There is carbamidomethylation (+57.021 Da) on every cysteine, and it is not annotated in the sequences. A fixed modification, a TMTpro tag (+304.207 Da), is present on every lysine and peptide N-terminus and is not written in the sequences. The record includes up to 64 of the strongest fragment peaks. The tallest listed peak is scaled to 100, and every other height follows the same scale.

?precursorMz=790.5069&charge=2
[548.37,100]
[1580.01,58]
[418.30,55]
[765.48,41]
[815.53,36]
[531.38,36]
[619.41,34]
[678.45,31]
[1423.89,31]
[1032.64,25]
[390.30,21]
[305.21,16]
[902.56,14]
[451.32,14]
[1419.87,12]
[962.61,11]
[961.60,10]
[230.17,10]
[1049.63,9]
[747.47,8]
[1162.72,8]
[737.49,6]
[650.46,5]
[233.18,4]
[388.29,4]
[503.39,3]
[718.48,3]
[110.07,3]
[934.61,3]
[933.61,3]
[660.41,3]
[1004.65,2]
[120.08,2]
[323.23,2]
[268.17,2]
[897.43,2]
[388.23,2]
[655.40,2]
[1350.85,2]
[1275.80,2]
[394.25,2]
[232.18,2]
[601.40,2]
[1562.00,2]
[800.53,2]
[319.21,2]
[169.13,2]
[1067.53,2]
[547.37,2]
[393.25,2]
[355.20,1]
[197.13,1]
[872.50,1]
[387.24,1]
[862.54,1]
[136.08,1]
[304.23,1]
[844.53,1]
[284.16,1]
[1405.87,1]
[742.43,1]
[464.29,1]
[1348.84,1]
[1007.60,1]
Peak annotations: y1 at 451.32; y2 at 548.37; y3 at 619.41; y4 at 718.48; y5 at 815.53; y6 at 902.56; y7 at 1049.63; y8 at 1162.72; b1 at 418.30; b2 at 531.38; b3 at 678.45; b4 at 765.48; b5 at 862.54; b6 at 961.60; b7 at 1032.64; y3-H2O at 601.40; b4-H2O at 747.47; b5-H2O at 844.53; a1 at 390.30; a2 at 503.39; a3 at 650.46; a4 at 737.49; a6 at 933.61; a7 at 1004.65; precursor at 1580.01; internal PV-CO at 169.13; internal PV at 197.13; internal PVA at 268.17; internal SPV at 284.16; internal SPVA at 355.20; immonium F at 120.08; tag ion at 305.21; a6 isotope at 934.61; b6 isotope at 962.61
Candidates:
  IIFSPVAPK (very high)
Theoretical neutral mass: 1578.9994 Da | Intensity explained: 85% | Bond coverage: 8 of 8 | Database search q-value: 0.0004 | Protein: UDP-N-acetylglucosamine--peptide N-acetylglucosaminyltransferase 110 kDa subunit (Ogt, P56558) | Precursor neutral mass: 1578.999 Da | Order taken from the database: none

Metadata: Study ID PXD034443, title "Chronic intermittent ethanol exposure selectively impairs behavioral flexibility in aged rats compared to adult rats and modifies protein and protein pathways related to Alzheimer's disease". The analysed material came from Rattus norvegicus. Conditions of this sample: material: hippocampus; time: young adult (8 weeks old at start); tmt mix: ethanol gavage and water gavage rats; fraction: 1. Proteins were digested with trypsin. Instrument: Q Exactive HF.